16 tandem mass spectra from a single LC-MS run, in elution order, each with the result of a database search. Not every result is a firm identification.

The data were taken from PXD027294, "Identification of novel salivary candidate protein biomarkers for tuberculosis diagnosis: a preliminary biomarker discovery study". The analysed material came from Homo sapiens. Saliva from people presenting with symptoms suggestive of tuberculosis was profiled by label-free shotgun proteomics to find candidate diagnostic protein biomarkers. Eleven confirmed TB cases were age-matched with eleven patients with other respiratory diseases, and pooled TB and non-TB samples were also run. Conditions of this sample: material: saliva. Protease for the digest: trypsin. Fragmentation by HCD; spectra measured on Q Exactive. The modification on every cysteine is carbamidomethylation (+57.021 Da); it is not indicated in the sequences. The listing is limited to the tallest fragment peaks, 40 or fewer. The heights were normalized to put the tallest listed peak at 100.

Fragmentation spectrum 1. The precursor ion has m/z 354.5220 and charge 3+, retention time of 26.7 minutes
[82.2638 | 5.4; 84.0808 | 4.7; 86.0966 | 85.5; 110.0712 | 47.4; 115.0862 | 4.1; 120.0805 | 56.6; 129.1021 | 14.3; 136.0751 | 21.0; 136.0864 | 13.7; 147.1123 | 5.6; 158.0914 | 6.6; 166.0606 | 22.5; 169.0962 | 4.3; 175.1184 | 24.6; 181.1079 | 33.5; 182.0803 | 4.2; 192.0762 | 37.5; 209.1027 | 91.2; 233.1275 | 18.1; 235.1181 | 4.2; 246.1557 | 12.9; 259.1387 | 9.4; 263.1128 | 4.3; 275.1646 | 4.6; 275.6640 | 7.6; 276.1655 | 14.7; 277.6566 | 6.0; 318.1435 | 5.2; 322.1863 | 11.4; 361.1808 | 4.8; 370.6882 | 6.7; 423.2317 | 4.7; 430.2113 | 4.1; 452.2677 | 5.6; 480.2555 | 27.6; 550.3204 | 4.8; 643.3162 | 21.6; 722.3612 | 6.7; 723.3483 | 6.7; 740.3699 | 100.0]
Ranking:
- LAHPYGFTR	99%
Calculated monoisotopic mass: 1060.5454 Da
Matched intensity: 76%
Order taken from the database: L1-H3
Matched peaks: y6 at 740.3699 | internal-AH at 209.1027 | imm(L/I) at 86.0966 | imm(F) at 120.0805 | imm(H) at 110.0712 | internal-AH-CO at 181.1079 | y4 at 480.2555 | y1 at 175.1184 | y5 at 643.3162 | imm(Y) at 136.0751 | y2 at 276.1655 | b3 at 322.1863 | y2-NH3 at 259.1387 | y6-H2O at 722.3612 | y6++ at 370.6882 | y6-NH3 at 723.3483 | y1-NH3 at 158.0914 | internal-PYG at 318.1435 | y3 at 423.2317 | internal-HP at 235.1181 | y7-H2O++ at 430.2113

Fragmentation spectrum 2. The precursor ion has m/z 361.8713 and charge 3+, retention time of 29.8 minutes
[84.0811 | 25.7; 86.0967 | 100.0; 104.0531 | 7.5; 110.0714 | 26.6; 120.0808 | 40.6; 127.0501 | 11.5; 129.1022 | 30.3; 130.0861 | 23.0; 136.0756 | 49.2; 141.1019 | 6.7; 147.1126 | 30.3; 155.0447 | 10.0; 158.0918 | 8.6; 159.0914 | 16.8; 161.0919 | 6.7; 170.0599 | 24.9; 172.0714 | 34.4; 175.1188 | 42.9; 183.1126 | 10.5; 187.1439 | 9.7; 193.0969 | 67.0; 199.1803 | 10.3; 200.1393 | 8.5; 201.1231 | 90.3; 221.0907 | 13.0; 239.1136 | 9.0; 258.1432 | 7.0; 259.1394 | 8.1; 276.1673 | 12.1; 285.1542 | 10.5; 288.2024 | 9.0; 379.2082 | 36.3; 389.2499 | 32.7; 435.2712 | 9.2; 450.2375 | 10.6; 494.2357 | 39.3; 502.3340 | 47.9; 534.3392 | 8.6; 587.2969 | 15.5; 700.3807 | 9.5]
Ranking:
- VGNLLHTAMK	85%
- something unlisted	15%
Calculated monoisotopic mass: 1082.5906 Da
Matched intensity: 30%
Order taken from the database: V1-L4, T7-M9
Matched peaks: imm(L/I) at 86.0967 | y1 at 147.1126 | a2 at 129.1022 | imm(H) at 110.0714 | imm(K-NH3) at 84.0811 | y1-NH3 at 130.0861 | y5 at 587.2969 | y4 at 450.2375 | internal-GNL at 285.1542 | y6 at 700.3807 | imm(M) at 104.0531

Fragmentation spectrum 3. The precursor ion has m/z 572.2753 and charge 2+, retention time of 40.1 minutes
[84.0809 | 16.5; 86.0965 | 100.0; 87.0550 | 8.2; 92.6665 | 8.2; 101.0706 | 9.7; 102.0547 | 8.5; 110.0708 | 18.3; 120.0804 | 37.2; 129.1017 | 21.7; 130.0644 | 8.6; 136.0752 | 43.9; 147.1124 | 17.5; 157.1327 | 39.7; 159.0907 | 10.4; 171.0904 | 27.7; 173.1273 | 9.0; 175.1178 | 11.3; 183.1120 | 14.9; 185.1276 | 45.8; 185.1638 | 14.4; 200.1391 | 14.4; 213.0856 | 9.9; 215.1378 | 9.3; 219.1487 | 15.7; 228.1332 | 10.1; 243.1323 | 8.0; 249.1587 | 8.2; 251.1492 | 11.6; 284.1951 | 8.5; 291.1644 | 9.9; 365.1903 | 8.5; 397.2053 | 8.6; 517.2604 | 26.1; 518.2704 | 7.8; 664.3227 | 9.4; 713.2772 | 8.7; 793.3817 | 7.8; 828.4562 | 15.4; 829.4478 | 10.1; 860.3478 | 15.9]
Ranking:
- ALVFVDNHDN	35%
- something unlisted	65%
Matched peaks: imm(L/I) at 86.0965 | b2 at 185.1276 | a2 at 157.1327 | imm(F) at 120.0804 | imm(H) at 110.0708 | y7 at 860.3478 | y6 at 713.2772 | b3 at 284.1951 | imm(N) at 87.0550

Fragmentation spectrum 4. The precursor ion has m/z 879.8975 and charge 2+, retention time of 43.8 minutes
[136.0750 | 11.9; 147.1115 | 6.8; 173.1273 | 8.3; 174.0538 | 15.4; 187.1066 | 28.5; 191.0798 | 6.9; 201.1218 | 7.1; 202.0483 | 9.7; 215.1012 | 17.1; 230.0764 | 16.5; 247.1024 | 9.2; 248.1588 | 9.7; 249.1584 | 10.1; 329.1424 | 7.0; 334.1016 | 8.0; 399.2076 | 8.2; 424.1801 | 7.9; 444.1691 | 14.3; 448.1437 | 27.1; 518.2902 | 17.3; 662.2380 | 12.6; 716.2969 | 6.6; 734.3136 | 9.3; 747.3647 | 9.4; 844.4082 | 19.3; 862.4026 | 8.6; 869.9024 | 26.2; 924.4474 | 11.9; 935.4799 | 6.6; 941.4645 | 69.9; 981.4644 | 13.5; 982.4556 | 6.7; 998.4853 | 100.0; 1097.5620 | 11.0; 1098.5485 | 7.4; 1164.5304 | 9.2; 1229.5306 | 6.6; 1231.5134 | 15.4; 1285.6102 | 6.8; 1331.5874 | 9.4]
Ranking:
- DVNDW(diox)VGPPNDNGVTK	90%
Calculated monoisotopic mass: 1757.7857 Da
Matched intensity: 67%
Order taken from the database: D1-V2, N10-D11, N12-V14
Matched peaks: y10 at 998.4853 | y9 at 941.4645 | a2 at 187.1066 | internal-NDW(diox) at 448.1437 | y8 at 844.4082 | y5 at 518.2902 | b2 at 215.1012 | internal-ND at 230.0764 | b4 at 444.1691 | y10-NH3 at 981.4644 | b5 at 662.2380 | y11 at 1097.5620 | y2 at 248.1588 | y7 at 747.3647 | internal-VT-CO at 173.1273 | internal-DW(diox) at 334.1016 | internal-PPND at 424.1801 | internal-VT at 201.1218 | b3 at 329.1424 | y1 at 147.1115

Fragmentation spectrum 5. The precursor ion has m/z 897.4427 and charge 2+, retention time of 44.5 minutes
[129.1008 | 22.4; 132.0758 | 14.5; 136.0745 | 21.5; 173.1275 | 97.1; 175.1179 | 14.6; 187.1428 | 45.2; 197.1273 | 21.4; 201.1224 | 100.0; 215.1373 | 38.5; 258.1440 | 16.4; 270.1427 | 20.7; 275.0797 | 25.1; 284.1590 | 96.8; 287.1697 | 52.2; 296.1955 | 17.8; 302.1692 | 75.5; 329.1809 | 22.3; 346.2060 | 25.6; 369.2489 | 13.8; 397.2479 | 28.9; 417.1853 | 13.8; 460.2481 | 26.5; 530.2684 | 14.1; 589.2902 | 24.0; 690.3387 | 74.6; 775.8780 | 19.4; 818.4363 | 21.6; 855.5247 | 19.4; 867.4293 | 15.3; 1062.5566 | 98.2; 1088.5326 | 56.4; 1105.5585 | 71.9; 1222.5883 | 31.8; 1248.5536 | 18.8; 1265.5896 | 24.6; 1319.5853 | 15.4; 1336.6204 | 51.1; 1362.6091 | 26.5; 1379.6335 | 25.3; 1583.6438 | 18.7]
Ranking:
- TVTINCPFK(carb)TENAQK	90%
Calculated monoisotopic mass: 1792.8778 Da
Matched intensity: 65%
Order taken from the database: T1-V2, P7-K9, A13-K15
Matched peaks: b2 at 201.1224 | a2 at 173.1275 | b3-H2O at 284.1590 | b3 at 302.1692 | y6 at 690.3387 | y9 at 1105.5585 | y9-NH3 at 1088.5326 | internal-TI-CO at 187.1428 | internal-TI at 215.1373 | y4 at 460.2481 | y11-NH3 at 1362.6091 | y3 at 346.2060 | y11 at 1379.6335 | internal-NC at 275.0797 | y10 at 1265.5896 | y5 at 589.2902 | y1-H2O at 129.1008 | y3-NH3 at 329.1809 | internal-TI-H2O at 197.1273 | y10-NH3 at 1248.5536 | y2-NH3 at 258.1440

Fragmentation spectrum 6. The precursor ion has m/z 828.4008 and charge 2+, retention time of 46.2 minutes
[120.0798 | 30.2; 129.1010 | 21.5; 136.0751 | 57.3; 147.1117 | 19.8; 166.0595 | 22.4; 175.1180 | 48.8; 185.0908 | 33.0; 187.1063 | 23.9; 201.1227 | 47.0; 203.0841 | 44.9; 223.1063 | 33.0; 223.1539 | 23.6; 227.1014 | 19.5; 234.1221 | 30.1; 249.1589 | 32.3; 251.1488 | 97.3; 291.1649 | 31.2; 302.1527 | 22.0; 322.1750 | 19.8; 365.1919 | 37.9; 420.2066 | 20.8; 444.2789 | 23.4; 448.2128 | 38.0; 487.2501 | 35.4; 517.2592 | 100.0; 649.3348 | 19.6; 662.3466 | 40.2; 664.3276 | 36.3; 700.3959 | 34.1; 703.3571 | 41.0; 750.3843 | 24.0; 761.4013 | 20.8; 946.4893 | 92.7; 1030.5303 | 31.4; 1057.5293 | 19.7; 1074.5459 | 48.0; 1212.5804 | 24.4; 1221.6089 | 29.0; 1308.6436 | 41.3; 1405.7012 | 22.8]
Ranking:
- YSPSFQGQVTIS(fo)ADK	55%
- YSPSFQGQVT(fo)ISADK	30%
- something unlisted	15%
Matched peaks (top candidate): y9 at 946.4893 | imm(Y) at 136.0751 | y10 at 1074.5459 | y12 at 1308.6436 | y13++ at 703.3571 | y6 at 662.3466 | a2 at 223.1063 | imm(F) at 120.0798 | y11 at 1221.6089 | y13 at 1405.7012 | y1-H2O at 129.1010 | y7 at 761.4013 | y1 at 147.1117 | y10-NH3 at 1057.5293

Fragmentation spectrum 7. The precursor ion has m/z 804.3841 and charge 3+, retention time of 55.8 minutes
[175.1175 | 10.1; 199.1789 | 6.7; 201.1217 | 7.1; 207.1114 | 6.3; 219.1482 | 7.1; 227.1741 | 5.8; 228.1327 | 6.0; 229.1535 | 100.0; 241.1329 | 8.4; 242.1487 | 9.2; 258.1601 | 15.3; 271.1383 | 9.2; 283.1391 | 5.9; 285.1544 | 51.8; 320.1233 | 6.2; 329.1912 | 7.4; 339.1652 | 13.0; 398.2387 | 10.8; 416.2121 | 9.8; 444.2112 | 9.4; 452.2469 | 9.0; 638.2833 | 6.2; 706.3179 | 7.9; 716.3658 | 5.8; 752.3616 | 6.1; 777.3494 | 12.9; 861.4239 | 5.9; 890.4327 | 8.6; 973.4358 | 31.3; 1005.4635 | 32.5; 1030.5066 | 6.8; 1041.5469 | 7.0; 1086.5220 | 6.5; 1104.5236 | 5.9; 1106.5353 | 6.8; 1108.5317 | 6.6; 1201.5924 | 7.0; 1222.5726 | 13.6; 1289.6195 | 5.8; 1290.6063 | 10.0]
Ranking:
- ASGDLYTTSSQLTLPATQCPDGK	60%
- something unlisted	40%
Matched peaks: y9 at 973.4358 | y4 at 416.2121 | b5 at 444.2112 | y10 at 1086.5220

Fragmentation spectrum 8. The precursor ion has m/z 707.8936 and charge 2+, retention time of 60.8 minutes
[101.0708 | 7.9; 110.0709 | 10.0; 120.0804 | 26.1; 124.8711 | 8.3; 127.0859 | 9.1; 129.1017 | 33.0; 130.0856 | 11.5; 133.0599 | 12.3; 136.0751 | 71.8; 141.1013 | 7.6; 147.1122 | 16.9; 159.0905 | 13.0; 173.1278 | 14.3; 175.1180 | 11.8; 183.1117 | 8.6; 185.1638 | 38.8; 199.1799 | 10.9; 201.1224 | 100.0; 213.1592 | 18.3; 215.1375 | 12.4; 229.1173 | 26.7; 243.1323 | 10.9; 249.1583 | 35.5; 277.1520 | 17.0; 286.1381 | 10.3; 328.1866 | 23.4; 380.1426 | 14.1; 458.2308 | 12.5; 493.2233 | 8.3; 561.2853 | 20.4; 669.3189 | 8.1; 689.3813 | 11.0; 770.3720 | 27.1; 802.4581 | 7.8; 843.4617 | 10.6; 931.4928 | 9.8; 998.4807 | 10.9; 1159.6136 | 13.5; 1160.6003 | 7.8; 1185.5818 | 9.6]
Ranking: no reliable match

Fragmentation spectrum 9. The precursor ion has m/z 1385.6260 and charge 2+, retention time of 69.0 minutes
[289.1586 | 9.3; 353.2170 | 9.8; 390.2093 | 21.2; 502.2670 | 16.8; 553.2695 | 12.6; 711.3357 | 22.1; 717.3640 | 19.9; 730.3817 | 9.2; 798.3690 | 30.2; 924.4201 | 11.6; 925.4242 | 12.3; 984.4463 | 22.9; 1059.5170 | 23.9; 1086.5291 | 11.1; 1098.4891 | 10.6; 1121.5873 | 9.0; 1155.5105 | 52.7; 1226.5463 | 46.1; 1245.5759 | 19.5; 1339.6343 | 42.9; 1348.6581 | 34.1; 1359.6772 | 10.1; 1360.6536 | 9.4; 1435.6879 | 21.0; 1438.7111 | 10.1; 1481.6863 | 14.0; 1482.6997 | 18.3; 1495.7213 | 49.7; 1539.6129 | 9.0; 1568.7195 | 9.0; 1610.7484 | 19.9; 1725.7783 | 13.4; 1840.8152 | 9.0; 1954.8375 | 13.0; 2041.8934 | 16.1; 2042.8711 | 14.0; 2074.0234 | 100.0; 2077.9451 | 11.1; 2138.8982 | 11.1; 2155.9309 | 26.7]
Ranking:
- VLSAMINSNDDN(deam)GVLAGNWSGTYTGGR	90%
Calculated monoisotopic mass: 2769.2664 Da
Matched intensity: 56%
Order taken from the database: V1-M5, G21-T22, G25-R27
Matched peaks: y11 at 1155.5105 | y15 at 1495.7213 | y12 at 1226.5463 | y13 at 1339.6343 | y8 at 798.3690 | y21 at 2155.9309 | y9 at 984.4463 | y7 at 711.3357 | y4 at 390.2093 | y16 at 1610.7484 | b5 at 502.2670 | y20 at 2041.8934 | y17 at 1725.7783 | y19 at 1954.8375 | y5 at 553.2695 | y21-NH3 at 2138.8982 | y10 at 1098.4891 | y14 at 1438.7111 | b4-H2O at 353.2170 | y3 at 289.1586 | y18 at 1840.8152

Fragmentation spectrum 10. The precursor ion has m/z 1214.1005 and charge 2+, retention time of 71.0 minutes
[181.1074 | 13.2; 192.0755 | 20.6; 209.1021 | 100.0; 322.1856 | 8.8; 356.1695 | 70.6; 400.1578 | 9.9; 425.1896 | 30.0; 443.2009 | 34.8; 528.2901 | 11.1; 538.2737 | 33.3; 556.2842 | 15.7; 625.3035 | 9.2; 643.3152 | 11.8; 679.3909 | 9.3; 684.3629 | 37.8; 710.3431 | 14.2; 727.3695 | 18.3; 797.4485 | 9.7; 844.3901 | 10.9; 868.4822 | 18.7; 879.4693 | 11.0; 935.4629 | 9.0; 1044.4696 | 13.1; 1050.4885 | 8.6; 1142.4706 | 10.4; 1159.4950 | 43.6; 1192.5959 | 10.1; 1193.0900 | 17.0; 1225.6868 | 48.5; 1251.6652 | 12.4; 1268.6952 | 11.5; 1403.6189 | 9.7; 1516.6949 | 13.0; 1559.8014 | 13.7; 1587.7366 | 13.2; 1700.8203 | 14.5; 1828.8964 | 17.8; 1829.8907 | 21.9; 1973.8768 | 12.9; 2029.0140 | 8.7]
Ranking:
- AHFSISNSAEDPFIAIHAESK(carb)L	90%
Calculated monoisotopic mass: 2426.1866 Da
Matched intensity: 66%
Order taken from the database: A1-H2, N7-S8, A9-E10, P12-F13, H17-L22
Matched peaks: b2 at 209.1021 | b3 at 356.1695 | b11 at 1159.4950 | b4 at 443.2009 | b5-H2O at 538.2737 | b4-H2O at 425.1896 | y6 at 727.3695 | b5 at 556.2842 | b16 at 1700.8203 | y6-NH3 at 710.3431 | a2 at 181.1074 | b15 at 1587.7366 | b10 at 1044.4696 | b14 at 1516.6949 | y11-NH3 at 1251.6652 | b6 at 643.3152 | y11 at 1268.6952 | a5 at 528.2901 | b8 at 844.3901 | b11-NH3 at 1142.4706 | b13 at 1403.6189 | internal-PFIAIH at 679.3909 | b6-H2O at 625.3035 | internal-AIH at 322.1856

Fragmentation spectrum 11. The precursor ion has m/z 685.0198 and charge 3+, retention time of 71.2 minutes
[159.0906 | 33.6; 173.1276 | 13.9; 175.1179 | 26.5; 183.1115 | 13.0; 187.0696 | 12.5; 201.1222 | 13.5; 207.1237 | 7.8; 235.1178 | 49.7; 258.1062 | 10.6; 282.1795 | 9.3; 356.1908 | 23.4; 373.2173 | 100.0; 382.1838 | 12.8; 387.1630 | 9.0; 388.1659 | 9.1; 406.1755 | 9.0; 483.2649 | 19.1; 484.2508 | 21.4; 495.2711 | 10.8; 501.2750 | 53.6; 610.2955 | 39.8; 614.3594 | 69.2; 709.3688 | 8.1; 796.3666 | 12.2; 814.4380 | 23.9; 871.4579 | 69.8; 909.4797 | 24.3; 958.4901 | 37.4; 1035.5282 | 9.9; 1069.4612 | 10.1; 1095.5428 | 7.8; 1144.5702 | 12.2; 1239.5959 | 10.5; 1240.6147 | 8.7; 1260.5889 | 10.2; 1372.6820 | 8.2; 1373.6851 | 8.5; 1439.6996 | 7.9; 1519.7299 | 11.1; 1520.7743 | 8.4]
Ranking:
- VTVPHFLDWSGEALQPTR	99%
Calculated monoisotopic mass: 2052.0429 Da
Matched intensity: 86%
Order taken from the database: V1-T2, V3-F6, L7-D8, E12-A13, P16-T17
Matched peaks: y3 at 373.2173 | y8 at 871.4579 | y5 at 614.3594 | y4 at 501.2750 | internal-PH at 235.1178 | internal-PHFLD at 610.2955 | y9 at 958.4901 | imm(W) at 159.0906 | y1 at 175.1179 | b8 at 909.4797 | y7 at 814.4380 | y3-NH3 at 356.1908 | y4-NH3 at 484.2508 | y4-H2O at 483.2649 | a2 at 173.1276 | b2 at 201.1222 | b2-H2O at 183.1115 | internal-PHF at 382.1838 | internal-GE at 187.0696 | y10 at 1144.5702 | internal-PHFL at 495.2711 | internal-GEA at 258.1062 | b3-H2O at 282.1795 | y12 M+1 at 1373.6851 | y12 at 1372.6820 | b13 at 1439.6996 | internal-PH-CO at 207.1237

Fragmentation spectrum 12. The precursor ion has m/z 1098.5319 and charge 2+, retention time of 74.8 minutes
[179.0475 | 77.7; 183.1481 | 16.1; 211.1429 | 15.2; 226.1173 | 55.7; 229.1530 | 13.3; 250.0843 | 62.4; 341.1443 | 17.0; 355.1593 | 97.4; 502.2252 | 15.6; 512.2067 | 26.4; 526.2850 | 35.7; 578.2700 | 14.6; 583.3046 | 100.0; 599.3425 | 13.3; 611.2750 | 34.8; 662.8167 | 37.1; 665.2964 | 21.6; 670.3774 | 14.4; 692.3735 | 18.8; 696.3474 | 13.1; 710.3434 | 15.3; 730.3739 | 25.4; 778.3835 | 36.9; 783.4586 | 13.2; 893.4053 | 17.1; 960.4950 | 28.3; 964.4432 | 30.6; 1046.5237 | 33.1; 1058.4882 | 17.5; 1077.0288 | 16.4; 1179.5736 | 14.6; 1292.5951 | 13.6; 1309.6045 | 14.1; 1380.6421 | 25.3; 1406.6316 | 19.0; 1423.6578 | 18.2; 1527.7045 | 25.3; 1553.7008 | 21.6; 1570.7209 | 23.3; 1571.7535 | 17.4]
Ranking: not identified

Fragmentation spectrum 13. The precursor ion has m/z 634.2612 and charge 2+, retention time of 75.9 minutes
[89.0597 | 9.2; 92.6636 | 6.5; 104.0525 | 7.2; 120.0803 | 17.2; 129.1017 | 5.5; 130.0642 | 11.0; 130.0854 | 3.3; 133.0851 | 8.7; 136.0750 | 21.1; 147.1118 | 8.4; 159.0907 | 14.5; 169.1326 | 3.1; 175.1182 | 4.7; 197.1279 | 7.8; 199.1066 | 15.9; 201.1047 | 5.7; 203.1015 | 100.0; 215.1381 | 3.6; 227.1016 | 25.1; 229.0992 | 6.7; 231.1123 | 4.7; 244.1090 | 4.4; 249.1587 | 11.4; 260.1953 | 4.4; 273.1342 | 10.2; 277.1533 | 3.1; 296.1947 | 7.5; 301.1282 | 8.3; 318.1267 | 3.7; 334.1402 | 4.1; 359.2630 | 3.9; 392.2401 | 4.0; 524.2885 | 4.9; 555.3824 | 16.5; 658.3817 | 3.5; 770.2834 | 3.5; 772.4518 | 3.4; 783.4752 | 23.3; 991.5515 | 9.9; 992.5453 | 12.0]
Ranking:
- NWGEGWGFMPS	40%
- something unlisted	60%
Matched peaks: y2 at 203.1015 | imm(F) at 120.0803 | imm(W) at 159.0907 | a2 at 273.1342 | b2 at 301.1282 | imm(M) at 104.0525 | y3 at 334.1402 | b7-NH3 at 770.2834

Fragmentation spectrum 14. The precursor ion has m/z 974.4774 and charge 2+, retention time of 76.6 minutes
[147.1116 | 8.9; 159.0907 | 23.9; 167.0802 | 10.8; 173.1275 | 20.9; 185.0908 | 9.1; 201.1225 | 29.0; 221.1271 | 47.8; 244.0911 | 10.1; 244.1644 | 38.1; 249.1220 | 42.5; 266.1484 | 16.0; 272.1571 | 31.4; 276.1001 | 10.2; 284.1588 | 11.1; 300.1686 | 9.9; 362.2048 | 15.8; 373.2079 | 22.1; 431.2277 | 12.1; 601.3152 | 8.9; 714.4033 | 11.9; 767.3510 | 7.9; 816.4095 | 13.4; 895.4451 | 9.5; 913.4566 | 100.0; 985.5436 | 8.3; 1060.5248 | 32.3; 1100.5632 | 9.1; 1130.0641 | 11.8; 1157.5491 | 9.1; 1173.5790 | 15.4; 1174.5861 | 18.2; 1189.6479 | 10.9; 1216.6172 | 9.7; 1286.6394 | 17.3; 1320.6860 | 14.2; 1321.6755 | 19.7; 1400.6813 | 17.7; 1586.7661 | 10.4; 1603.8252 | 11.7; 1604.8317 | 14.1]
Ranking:
- TFLWNGEDSALLELDPK	90%
Calculated monoisotopic mass: 1946.9626 Da
Matched intensity: 38%
Order taken from the database: T1-F2, G6-D8, S9-L11, E13-D15
Matched peaks: a2 at 221.1271 | b2 at 249.1220 | y2 at 244.1644 | internal-SAL at 272.1571 | imm(W) at 159.0907 | y13 at 1400.6813 | y12 at 1286.6394 | b3 at 362.2048 | y6 at 714.4033 | y14 at 1586.7661 | y1 at 147.1116 | y5 at 601.3152 | y9 at 985.5436

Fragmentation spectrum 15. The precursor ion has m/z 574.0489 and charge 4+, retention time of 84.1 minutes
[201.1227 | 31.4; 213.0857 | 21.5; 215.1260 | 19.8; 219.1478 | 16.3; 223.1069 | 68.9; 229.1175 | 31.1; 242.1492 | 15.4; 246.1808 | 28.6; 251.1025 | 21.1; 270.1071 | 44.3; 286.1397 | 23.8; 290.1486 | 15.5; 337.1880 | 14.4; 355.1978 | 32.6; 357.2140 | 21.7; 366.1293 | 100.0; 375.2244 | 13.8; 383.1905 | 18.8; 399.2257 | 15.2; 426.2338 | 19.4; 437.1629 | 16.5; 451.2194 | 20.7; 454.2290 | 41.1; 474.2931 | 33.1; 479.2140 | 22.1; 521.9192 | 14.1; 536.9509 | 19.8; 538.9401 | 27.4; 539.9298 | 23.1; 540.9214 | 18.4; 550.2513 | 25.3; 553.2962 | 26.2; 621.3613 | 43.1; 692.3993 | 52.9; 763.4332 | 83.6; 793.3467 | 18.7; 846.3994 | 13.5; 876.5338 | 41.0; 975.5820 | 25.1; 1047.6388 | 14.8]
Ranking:
- SYDIAQDAPDGLAVLAAFVEVK as its M+1 isotope	99%
Calculated monoisotopic mass: 2291.1685 Da
Matched intensity: 72%
Order taken from the database: S1-Y2, Q6-A13, V14-L15, V21-K22
Matched peaks: b3 at 366.1293 | y7 at 763.4332 | a2 at 223.1069 | y6 at 692.3993 | internal-PDG at 270.1071 | y5 at 621.3613 | internal-PDGLA at 454.2290 | y4 at 474.2931 | internal-DI-CO at 201.1227 | internal-DI at 229.1175 | y2 at 246.1808 | internal-PDGLAV at 553.2962 | b5 at 550.2513 | y9 at 975.5820 | internal-DGL at 286.1397 | b4 at 479.2140 | y3-H2O at 357.2140 | internal-PD at 213.0857 | b2 at 251.1025 | a4 at 451.2194 | internal-PDGL at 383.1905 | internal-AAF at 290.1486 | internal-GLA at 242.1492 | y3 at 375.2244

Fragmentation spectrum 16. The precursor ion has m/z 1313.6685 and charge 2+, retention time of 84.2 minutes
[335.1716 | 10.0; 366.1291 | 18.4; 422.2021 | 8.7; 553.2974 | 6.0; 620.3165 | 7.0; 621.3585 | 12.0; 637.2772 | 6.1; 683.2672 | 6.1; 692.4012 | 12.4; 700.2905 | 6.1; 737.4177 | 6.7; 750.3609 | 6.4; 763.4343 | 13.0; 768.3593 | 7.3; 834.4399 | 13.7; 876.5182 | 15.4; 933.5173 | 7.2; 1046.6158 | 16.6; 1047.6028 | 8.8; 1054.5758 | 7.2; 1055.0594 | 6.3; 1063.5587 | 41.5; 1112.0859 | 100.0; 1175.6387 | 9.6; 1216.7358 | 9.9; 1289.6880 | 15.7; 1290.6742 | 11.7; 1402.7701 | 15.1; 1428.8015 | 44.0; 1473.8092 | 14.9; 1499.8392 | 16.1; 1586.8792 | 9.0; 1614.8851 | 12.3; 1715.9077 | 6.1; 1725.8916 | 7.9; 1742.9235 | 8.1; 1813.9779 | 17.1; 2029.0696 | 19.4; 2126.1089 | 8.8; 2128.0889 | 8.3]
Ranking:
- YK(carb)SYDIAQDAPDGLAVLAAFVEVK	90%
Calculated monoisotopic mass: 2625.3326 Da
Matched intensity: 42%
Order taken from the database: Y1-K2, Y4-D5, P11-D12, G13-L14, A15-V16, F20-K24
Matched peaks: y14 at 1428.8015 | internal-SYD at 366.1291 | y18 at 1813.9779 | y10 at 1046.6158 | y15 at 1499.8392 | y8 at 876.5182 | y7 at 763.4343 | y6 at 692.4012 | y16 at 1614.8851 | y5 at 621.3585 | b2 at 335.1716 | y12 at 1216.7358 | b3 at 422.2021 | y17 at 1742.9235 | y17-NH3 at 1725.8916 | b5-NH3 at 683.2672 | b5 at 700.2905 | internal-PDGLAV at 553.2974